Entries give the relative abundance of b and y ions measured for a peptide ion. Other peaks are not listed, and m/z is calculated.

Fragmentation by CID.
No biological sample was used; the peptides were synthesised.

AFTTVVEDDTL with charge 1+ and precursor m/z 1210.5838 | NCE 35
    m=1079.489;h=1.000 "b10"
    m=978.441;h=0.270 "b9"
    m=863.415;h=0.160 "b8"
    m=619.345;h=0.130 "b6"
    m=691.314;h=0.130 "y6"
    m=748.388;h=0.100 "b7"
    m=520.277;h=0.070 "b5"
    m=992.478;h=0.050 "y9"
    m=891.431;h=0.030 "y8"
    m=592.246;h=0.020 "y5"
    m=790.383;h=0.020 "y7"

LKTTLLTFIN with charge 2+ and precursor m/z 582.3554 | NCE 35
    m=670.450;h=1.000 "b6"
    m=494.261;h=0.830 "y4"
    m=1031.650;h=0.590 "b9"
    m=557.366;h=0.550 "b5"
    m=771.497;h=0.340 "b7"
    m=607.345;h=0.320 "y5"
    m=918.566;h=0.260 "b8"
    m=525.813;h=0.200 "y9 2+"
    m=516.329;h=0.190 "b9 2+"
    m=246.145;h=0.160 "y2"
    m=393.213;h=0.160 "y3"
    m=922.524;h=0.150 "y8"
    m=720.429;h=0.100 "y6"
    m=444.282;h=0.090 "b4"
    m=459.787;h=0.080 "b8 2+"
    m=242.186;h=0.070 "b2"
    m=821.477;h=0.040 "y7"
    m=343.234;h=0.030 "b3"
    m=1050.619;h=0.020 "y9"

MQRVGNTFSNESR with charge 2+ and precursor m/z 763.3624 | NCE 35
    m=1264.574;h=1.000 "b11"
    m=1011.449;h=0.531 "y9"
    m=262.151;h=0.506 "y2"
    m=1110.517;h=0.457 "y10"
    m=739.337;h=0.259 "y6"
    m=416.207;h=0.198 "b3"
    m=840.385;h=0.161 "y7"
    m=934.456;h=0.161 "b8"
    m=1351.606;h=0.161 "b12"
    m=633.813;h=0.148 "y11 2+"
    m=592.269;h=0.136 "y5"
    m=1135.531;h=0.123 "b10"
    m=686.340;h=0.111 "b6"
    m=954.428;h=0.099 "y8"
    m=1021.488;h=0.099 "b9"
    m=787.388;h=0.074 "b7"
    m=505.237;h=0.062 "y4"
    m=515.276;h=0.062 "b4"
    m=260.106;h=0.049 "b2"
    m=572.297;h=0.049 "b5"
    m=632.791;h=0.049 "b11 2+"
    m=697.842;h=0.049 "y12 2+"
    m=391.194;h=0.037 "y3"
    m=555.762;h=0.025 "y10 2+"
    m=1266.619;h=0.025 "y11"
    m=676.307;h=0.012 "b12 2+"

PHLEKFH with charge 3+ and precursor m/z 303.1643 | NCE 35
    m=405.716;h=1.000 "y6 2+"
    m=235.119;h=0.472 "b2"
    m=337.187;h=0.472 "y5 2+"
    m=156.077;h=0.352 "y1"
    m=216.124;h=0.143 "y3 2+"
    m=431.240;h=0.143 "y3"
    m=239.126;h=0.121 "b4 2+"
    m=376.708;h=0.121 "b6 2+"
    m=477.246;h=0.121 "b4"
    m=348.203;h=0.055 "b3"
    m=280.645;h=0.033 "y4 2+"
    m=560.283;h=0.033 "y4"
    m=303.145;h=0.022 "y2"

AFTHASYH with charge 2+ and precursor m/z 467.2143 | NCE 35
    m=358.162;h=1.000 "y6 2+"
    m=715.316;h=0.411 "y6"
    m=614.268;h=0.322 "y5"
    m=431.696;h=0.267 "y7 2+"
    m=477.209;h=0.256 "y4"
    m=308.148;h=0.244 "b6 2+"
    m=156.077;h=0.200 "y1"
    m=406.172;h=0.156 "y3"
    m=778.352;h=0.156 "b7"
    m=219.113;h=0.144 "b2"
    m=615.289;h=0.133 "b6"
    m=320.160;h=0.122 "b3"
    m=528.257;h=0.089 "b5"
    m=319.140;h=0.056 "y2"
    m=239.108;h=0.044 "y4 2+"

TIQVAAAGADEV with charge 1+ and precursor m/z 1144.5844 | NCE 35
    m=1027.505;h=1.000 "b11"
    m=783.436;h=0.290 "b9"
    m=655.377;h=0.210 "b7"
    m=898.463;h=0.200 "b10"
    m=930.453;h=0.130 "y10"
    m=584.340;h=0.100 "b6"
    m=632.289;h=0.070 "y7"
    m=703.326;h=0.060 "y8"
    m=712.399;h=0.060 "b8"
    m=802.394;h=0.060 "y9"
    m=561.251;h=0.030 "y6"
    m=1043.537;h=0.030 "y11"
    m=513.303;h=0.020 "b5"

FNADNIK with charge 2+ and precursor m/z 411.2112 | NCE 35
    m=560.304;h=1.000 "y5"
    m=262.119;h=0.510 "b2"
    m=674.347;h=0.180 "y6"
    m=489.267;h=0.150 "y4"
    m=245.137;h=0.130 "y4 2+"
    m=147.113;h=0.090 "y1"
    m=333.156;h=0.070 "b3"
    m=675.310;h=0.070 "b6"
    m=374.240;h=0.060 "y3"
    m=260.197;h=0.040 "y2"
    m=448.183;h=0.020 "b4"
    m=562.226;h=0.020 "b5"

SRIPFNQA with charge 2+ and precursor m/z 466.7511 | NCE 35
    m=422.227;h=1.000 "b7 2+"
    m=357.224;h=0.330 "b3"
    m=576.278;h=0.250 "y5"
    m=358.198;h=0.140 "b6 2+"
    m=715.389;h=0.130 "b6"
    m=601.346;h=0.120 "b5"
    m=689.362;h=0.090 "y6"
    m=244.140;h=0.080 "b2"
    m=227.642;h=0.050 "b4 2+"
    m=332.156;h=0.050 "y3"
    m=218.114;h=0.040 "y2"
    m=454.277;h=0.030 "b4"
    m=843.447;h=0.010 "b7"

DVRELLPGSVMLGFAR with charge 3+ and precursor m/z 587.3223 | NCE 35
    m=655.860;h=1.000 "b12 2+"
    m=450.246;h=0.560 "y4"
    m=517.776;h=0.290 "y10 2+"
    m=533.798;h=0.290 "b10 2+"
    m=684.371;h=0.270 "b13 2+"
    m=726.414;h=0.260 "b6"
    m=694.370;h=0.240 "y6"
    m=563.330;h=0.180 "y5"
    m=599.318;h=0.180 "b11 2+"
    m=393.224;h=0.130 "y3"
    m=793.439;h=0.090 "y7"
    m=695.382;h=0.070 "y13 2+"
    m=484.264;h=0.060 "b9 2+"
    m=757.905;h=0.060 "b14 2+"
    m=574.318;h=0.050 "y11 2+"
    m=347.689;h=0.040 "y6 2+"
    m=613.330;h=0.040 "b5"
    m=1066.589;h=0.040 "b10"
    m=246.156;h=0.030 "y2"
    m=363.711;h=0.030 "b6 2+"
    m=397.223;h=0.020 "y7 2+"
    m=412.237;h=0.020 "b7 2+"
    m=440.739;h=0.020 "y8 2+"
    m=967.521;h=0.020 "b9"
    m=1034.545;h=0.020 "y10"
    m=175.119;h=0.010 "y1"
    m=500.246;h=0.010 "b4"
    m=773.432;h=0.010 "y14 2+"
    m=880.489;h=0.010 "b8"
    m=1197.630;h=0.010 "b11"

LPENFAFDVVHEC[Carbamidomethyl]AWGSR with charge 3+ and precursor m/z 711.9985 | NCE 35
    m=962.426;h=1.000 "y16 2+"
    m=897.904;h=0.774 "y15 2+"
    m=767.349;h=0.677 "y13 2+"
    m=601.298;h=0.613 "b5"
    m=501.714;h=0.484 "y8 2+"
    m=731.830;h=0.484 "y12 2+"
    m=840.883;h=0.484 "y14 2+"
    m=1010.952;h=0.419 "y17 2+"
    m=865.362;h=0.355 "y7"
    m=1002.421;h=0.322 "y8"
    m=699.838;h=0.258 "b12 2+"
    m=736.320;h=0.258 "y6"
    m=658.296;h=0.226 "y11 2+"
    m=934.430;h=0.194 "b8"
    m=551.248;h=0.161 "y9 2+"
    m=505.252;h=0.097 "y4"
    m=635.317;h=0.097 "b11 2+"
    m=1101.489;h=0.097 "y9"
    m=1132.567;h=0.097 "b10"
    m=319.172;h=0.065 "y3"
    m=340.187;h=0.065 "b3"
    m=576.289;h=0.065 "y5"
    m=1033.499;h=0.065 "b9"
    m=454.230;h=0.032 "b4"
    m=672.335;h=0.032 "b6"
    m=779.853;h=0.032 "b13 2+"
    m=815.372;h=0.032 "b14 2+"
    m=936.922;h=0.032 "b16 2+"